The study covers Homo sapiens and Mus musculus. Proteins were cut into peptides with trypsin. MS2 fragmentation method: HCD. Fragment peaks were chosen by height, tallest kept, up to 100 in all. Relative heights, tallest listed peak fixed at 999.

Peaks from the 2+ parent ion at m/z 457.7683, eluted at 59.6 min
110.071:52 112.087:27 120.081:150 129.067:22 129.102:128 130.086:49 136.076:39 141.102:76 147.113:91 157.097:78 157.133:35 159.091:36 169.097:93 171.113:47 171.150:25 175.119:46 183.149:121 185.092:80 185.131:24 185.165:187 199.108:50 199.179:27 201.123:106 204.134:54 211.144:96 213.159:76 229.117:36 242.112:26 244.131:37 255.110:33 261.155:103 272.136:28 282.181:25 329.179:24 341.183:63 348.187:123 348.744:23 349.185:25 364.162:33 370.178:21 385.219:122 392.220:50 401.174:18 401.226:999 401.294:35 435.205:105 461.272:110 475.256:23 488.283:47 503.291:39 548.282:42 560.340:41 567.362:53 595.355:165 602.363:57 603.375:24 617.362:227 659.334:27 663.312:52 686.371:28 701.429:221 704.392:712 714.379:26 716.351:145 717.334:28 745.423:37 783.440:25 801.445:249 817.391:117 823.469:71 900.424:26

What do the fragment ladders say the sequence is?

Precursor: m/z 457.7683; charge: 2+; neutral mass: 913.522 Da.

y series | from C-terminus | start H2O + H+ (19.018):
y1 147.113: +128.095 = K
y2 204.134: +57.021 = G
y3 261.155: +57.021 = G
y4 348.187: +87.032 = S
y5 461.272: +113.085 = L/I
y6 560.340: +99.068 = V
y7 617.362: +57.022 = G
y8 704.392: +87.030 = S
y9 801.445: +97.053 = P
Step from the last y ion to MH+: 113.08 = L/I

The assignment is LPSGVLSGGK, and calculation gives its mass as 913.523 Da. Caveat: nothing in these steps tells L from I.

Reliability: high
What each peak is: y1-H2O at 129.10; y1-NH3 at 130.09; y1 at 147.11; int. GV at 157.10; a2 at 183.15; int. PS at 185.09; int. VL-CO at 185.17; int. LS at 201.12; y2 at 204.13; b2 at 211.14; int. VL at 213.16; int. PSG at 242.11; y3-NH3 at 244.13; y3 at 261.16; int. PSGV at 341.18; y4 at 348.19; y9-H2O++ at 392.22; y9++ at 401.23; y5 at 461.27; y6 at 560.34; y7 at 617.36; y8 at 704.39; y9-H2O at 783.44; y9 at 801.45